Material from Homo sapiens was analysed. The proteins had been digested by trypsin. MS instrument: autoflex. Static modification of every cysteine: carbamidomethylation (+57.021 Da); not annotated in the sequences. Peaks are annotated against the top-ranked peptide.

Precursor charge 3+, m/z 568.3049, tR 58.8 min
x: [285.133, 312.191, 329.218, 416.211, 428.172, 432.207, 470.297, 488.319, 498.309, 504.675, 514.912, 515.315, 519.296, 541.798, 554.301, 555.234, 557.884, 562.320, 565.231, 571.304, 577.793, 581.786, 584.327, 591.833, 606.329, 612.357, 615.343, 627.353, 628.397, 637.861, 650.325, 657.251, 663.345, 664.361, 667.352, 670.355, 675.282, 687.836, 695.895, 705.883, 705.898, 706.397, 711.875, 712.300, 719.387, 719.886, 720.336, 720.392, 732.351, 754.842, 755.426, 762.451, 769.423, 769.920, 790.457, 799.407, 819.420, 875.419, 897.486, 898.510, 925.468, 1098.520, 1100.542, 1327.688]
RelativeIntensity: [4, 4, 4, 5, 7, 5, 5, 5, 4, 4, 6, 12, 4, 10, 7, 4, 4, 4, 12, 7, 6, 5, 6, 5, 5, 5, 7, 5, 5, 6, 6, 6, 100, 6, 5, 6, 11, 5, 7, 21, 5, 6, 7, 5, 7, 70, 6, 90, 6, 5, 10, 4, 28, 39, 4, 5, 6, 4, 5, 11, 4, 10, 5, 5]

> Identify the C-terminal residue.
F = phenylalanine.

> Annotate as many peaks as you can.
| m/z | ion |
|---|---|
| 663.345 | b(12) 2+ |
| 720.392 | b(13) 2+ 13C |
| 719.886 | b(13) 2+ |
| 769.920 | b(14) 2+ 13C |
| 769.423 | b(14) 2+ |
| 515.315 | b(5) |
| 898.510 | b(8) |
| 541.798 | b(10) 2+ |
| 312.191 | b(3)-NH3 |
| 329.218 | b(3) |

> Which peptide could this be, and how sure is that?
KVTSVVFHPSQDLVF (very high, 99%)

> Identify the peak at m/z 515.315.
The peak at m/z 515.315 belongs to b(5), i.e. the first 5 residues (KVTSV), charge 1+.

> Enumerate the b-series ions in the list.
b3, b5, b8, b10, b12, b13 and b14.